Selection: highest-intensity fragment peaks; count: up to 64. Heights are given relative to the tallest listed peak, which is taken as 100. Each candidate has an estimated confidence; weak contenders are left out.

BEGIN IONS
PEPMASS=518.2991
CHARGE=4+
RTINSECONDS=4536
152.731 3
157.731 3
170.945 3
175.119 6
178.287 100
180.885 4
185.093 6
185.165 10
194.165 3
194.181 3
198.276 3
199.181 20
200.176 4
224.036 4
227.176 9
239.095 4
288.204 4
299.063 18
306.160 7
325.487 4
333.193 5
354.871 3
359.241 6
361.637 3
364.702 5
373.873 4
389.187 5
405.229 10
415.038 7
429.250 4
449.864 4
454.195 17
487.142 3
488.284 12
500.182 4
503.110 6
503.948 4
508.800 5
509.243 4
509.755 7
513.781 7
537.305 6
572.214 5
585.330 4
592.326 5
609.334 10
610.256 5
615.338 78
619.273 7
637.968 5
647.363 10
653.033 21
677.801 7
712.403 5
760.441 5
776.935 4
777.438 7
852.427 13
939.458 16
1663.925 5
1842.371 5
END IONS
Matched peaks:
- y1+ +R, 175.119
- y2+ +M, 306.160
- y3+ +V, 405.229
- y6+ +LEI, 760.441
- y15+++, 615.338
- y16+++ +L, 653.033
- b2+ +LL, 227.176
- b13++, 776.935
- a2+, 199.181
- b13++ M+1, 777.438
Interpretation: LLALREELKDELEIVMR (confident, 99%)
PTMs: none
Formula: C91H160N24O28S
Theoretical neutral mass: 2069.1555 Da
Intensity explained: 30%
Protein match: Phospho-2-dehydro-3-deoxyheptonate aldolase, Phe-sensitive (aroG, P0AB92)
Location: 76-92
Protein's organism: Escherichia coli
Order taken from the database: A3-E11, L12-E13

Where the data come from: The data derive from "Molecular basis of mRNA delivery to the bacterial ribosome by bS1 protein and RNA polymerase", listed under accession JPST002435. Organism: Escherichia coli. Sample details: fraction: peptide SEC fraction 8. The proteins had been digested by trypsin. The instrument was Orbitrap Fusion Lumos, and the fragmentation method was HCD.